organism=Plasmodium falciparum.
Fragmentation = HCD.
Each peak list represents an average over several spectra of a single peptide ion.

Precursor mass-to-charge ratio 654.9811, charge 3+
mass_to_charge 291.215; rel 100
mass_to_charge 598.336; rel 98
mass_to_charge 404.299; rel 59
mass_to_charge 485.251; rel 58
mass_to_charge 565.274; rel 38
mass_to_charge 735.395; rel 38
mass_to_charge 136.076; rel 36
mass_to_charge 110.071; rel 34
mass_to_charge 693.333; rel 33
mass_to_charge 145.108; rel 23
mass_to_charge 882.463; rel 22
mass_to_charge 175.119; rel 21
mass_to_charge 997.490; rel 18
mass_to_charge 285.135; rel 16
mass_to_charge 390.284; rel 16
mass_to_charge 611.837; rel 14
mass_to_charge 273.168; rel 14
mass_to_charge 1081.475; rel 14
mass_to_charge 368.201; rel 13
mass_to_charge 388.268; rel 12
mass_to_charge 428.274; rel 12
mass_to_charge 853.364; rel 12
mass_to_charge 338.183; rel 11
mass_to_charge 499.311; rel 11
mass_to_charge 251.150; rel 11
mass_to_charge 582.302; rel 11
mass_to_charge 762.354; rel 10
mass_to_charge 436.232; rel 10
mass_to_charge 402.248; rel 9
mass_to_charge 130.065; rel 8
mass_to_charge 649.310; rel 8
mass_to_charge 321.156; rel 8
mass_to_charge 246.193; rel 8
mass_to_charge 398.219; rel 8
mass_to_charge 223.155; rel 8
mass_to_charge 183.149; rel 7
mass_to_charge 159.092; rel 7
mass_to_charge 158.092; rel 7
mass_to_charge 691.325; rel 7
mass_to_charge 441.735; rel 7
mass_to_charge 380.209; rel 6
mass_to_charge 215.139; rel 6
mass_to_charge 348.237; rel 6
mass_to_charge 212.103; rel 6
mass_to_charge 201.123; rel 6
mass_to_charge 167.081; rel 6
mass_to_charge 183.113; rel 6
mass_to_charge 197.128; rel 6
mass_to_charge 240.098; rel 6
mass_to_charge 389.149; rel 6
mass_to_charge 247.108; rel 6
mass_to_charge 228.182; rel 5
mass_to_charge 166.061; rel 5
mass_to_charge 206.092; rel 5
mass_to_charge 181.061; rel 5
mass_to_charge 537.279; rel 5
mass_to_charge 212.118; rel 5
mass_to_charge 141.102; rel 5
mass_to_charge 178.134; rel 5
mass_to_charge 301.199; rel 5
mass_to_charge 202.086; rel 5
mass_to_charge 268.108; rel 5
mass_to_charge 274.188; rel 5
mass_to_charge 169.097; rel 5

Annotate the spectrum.
110.071 [Imm-H], 136.076 [Imm-Y], 145.108 [whole tag], 158.092 [y1-NH3], 175.119 [y1], 223.155 [int HL-CO], 251.150 [int HL], 273.168 [b1], 285.135 [int FH], 321.156 [y2-NH3], 338.183 [y2], 368.201 [y5^2], 389.149 [int C[Carbamidomethyl]LD], 398.219 [int FHL], 436.232 [b2], 441.735 [y6^2], 485.251 [y3], 537.279 [a3], 565.274 [b3], 598.336 [y4], 649.310 [precursor-NH3^3], 691.325 [y10-NH3^2], 693.333 [b4], 735.395 [y5], 853.364 [b5], 882.463 [y6], 997.490 [y7], 1081.475 [b7]

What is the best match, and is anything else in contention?
1) [iTRAQ4plex]-QYEQC[Carbamidomethyl]LDFHLFYR | firm, 99%

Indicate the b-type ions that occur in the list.
b1, b2, b3, b4, b5 and b7.

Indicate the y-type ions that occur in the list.
y1, y2, y3, y4, y5, y6 and y7.

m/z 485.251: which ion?
Ion: y3. m/z: 485.251. Corresponds to the last 3 residues (FYR), charge 1+.